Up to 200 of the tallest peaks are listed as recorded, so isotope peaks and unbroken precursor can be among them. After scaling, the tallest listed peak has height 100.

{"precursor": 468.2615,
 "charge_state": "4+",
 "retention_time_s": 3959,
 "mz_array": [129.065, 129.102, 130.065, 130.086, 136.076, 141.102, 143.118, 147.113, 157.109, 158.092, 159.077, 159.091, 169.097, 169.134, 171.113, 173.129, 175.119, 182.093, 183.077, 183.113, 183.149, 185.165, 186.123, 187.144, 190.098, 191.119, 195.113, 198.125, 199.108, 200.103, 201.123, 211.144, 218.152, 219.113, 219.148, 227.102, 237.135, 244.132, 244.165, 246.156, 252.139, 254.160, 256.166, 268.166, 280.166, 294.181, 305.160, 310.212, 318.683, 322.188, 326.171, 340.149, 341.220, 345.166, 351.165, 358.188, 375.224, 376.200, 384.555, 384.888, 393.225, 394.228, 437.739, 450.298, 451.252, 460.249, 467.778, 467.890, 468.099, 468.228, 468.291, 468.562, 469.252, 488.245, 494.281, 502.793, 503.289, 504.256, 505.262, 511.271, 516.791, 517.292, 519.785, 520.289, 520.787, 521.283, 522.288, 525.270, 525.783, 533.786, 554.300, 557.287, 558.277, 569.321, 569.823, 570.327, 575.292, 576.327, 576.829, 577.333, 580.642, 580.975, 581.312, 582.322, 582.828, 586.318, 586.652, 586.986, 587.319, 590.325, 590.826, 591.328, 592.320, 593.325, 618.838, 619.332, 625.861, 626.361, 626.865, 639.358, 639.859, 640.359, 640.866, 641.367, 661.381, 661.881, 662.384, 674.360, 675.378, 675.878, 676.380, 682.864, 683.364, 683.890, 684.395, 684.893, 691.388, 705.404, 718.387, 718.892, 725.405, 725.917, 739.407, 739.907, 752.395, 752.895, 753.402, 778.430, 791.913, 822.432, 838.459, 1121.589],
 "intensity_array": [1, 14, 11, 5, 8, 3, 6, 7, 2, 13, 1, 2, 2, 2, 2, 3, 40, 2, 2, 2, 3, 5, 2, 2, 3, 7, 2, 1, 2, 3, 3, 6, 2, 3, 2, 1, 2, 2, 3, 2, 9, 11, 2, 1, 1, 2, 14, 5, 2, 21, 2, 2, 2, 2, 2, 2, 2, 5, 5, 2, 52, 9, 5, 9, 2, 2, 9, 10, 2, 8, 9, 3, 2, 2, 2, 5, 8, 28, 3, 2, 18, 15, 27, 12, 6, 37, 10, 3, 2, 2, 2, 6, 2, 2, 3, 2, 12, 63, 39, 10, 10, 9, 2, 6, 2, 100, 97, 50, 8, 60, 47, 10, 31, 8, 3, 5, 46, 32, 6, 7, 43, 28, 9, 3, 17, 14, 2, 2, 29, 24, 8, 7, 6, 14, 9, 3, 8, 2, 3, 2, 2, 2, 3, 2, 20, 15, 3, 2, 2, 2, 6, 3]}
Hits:
1) IPRPERPWFVAQAFR [near certain, 99%]
Mods: none
Mass error: +0.4 ppm
Matched intensity: 61%
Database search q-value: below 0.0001
Species: Myxococcus xanthus
Order not shown by the fragments: P4-R6, P7-W8
Assignments: 143.118 [internal VA-CO], 157.109 [y1-H2O], 158.092 [y1-NH3], 159.091 [immonium W], 171.113 [internal VA], 175.119 [y1], 183.149 [a2], 191.119 [internal AF-CO], 199.108 [internal PE-CO], 200.103 [internal AQ], 211.144 [b2], 219.113 [internal AF], 227.102 [internal PE], 254.160 [internal PR], 305.160 [y2-NH3], 322.188 [y2], 375.224 [b6²⁺], 376.200 [y3-NH3], 393.225 [y3], 394.228 [y3 M+1], 504.256 [y4-NH3], 505.262 [y4-NH3 M+1], 516.791 [b8²⁺], 517.292 [b8²⁺ M+1], 521.283 [y4], 522.288 [y4 M+1], 575.292 [y5-NH3], 586.318 [y14³⁺], 586.652 [y14³⁺ M+1], 586.986 [y14³⁺ M+2], 587.319 [y14³⁺ M+3], 590.325 [b9²⁺], 590.826 [b9²⁺ M+1], 591.328 [b9²⁺ M+2], 592.320 [y5], 593.325 [y5 M+1], 639.859 [b10²⁺], 640.359 [b10²⁺ M+1], 640.866 [b10²⁺ M+2], 641.367 [b10²⁺ M+3], 674.360 [y6-NH3], 675.378 [b11²⁺], 675.878 [b11²⁺ M+1], 676.380 [b11²⁺ M+2], 691.388 [y6], 739.407 [b12²⁺], 739.907 [b12²⁺ M+1], 752.395 [y12²⁺], 752.895 [y12²⁺ M+1], 753.402 [y12²⁺ M+2], 838.459 [y7], 1121.589 [y9]

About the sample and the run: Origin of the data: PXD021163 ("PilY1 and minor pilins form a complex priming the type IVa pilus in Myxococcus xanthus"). The material is from Myxococcus xanthus DK 1622. Recorded for this sample: strain: DK1622 derivative. For digestion, trypsin was used. Instrument for these spectra: Q Exactive.